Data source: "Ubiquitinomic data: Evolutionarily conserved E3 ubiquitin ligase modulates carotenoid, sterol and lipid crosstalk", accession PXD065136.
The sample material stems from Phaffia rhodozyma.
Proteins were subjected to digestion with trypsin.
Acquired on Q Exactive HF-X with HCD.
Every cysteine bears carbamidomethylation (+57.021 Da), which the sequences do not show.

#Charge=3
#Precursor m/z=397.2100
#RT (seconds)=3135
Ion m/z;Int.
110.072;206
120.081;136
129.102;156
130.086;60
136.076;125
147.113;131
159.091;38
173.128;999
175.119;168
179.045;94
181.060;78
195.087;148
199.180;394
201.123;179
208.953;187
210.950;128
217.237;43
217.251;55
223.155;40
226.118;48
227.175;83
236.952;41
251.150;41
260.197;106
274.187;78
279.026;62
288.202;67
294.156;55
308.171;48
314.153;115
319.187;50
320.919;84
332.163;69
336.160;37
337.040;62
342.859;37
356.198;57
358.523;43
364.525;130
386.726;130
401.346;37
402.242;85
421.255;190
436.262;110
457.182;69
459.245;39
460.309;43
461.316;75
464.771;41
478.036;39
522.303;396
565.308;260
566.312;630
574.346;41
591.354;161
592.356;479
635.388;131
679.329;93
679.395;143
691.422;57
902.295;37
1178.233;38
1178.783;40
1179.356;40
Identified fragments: y1 +R 175.12; y2 +V 274.19; y3 +F 421.26; y4 +T 522.30; y5 +I 635.39; y6^2 +H 386.73; y7^2 +V 436.26; y8^2 +G 464.77; imm(H) 110.07; imm(F) 120.08
Proposed sequence: NM[+15.9949]GVHITFVR
Est. probability: 0.99
Runners-up: none in contention
Elemental formula: C52H84N16O14S; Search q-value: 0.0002; Protein match: Predicted GTPase-activating protein (A0A0F7SID3); Protein positions: 542-551; Protein's organism: Phaffia rhodozyma